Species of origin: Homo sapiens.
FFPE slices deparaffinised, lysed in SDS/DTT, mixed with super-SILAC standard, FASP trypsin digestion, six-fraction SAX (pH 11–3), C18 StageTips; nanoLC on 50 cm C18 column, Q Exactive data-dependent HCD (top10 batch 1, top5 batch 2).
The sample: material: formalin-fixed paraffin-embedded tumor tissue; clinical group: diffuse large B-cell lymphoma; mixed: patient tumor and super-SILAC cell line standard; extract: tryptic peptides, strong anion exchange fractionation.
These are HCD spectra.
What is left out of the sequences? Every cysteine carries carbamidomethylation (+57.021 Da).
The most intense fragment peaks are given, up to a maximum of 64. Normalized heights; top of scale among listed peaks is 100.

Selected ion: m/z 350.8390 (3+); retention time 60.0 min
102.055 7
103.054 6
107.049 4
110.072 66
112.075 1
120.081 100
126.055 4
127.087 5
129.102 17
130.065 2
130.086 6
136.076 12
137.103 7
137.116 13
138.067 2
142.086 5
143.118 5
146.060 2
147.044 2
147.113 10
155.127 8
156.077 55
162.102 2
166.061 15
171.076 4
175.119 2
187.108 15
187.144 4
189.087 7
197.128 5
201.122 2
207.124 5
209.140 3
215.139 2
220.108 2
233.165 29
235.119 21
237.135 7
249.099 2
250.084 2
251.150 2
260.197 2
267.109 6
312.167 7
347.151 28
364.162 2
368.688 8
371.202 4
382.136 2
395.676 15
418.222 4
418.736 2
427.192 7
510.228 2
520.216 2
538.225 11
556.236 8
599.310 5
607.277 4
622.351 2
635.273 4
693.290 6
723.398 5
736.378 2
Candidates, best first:
1. FIPHEN(deam)GVH | near certain, 99%
Precursor error: +2.0 ppm
Cleavages seen: 6 of 8
Neutral mass: 1049.495 Da
Explained peaks: 156.077 is y1 +H | 312.167 is y3 +GV | 427.192 is y4 +N(deam) | 556.236 is y5 +E | 693.290 is y6 +H | 347.151 is y6++ | 395.676 is y7++ +P | 138.067 is y1-H2O | 237.135 is y2-H2O | 538.225 is y5-H2O | 233.165 is a2 | 207.124 is int PH-CO | 235.119 is int PH | 249.099 is int HE-H2O | 267.109 is int HE | 364.162 is int PHE | 382.136 is int HEN(deam) | 102.055 is imm(E) | 110.072 is imm(H) | 120.081 is imm(F)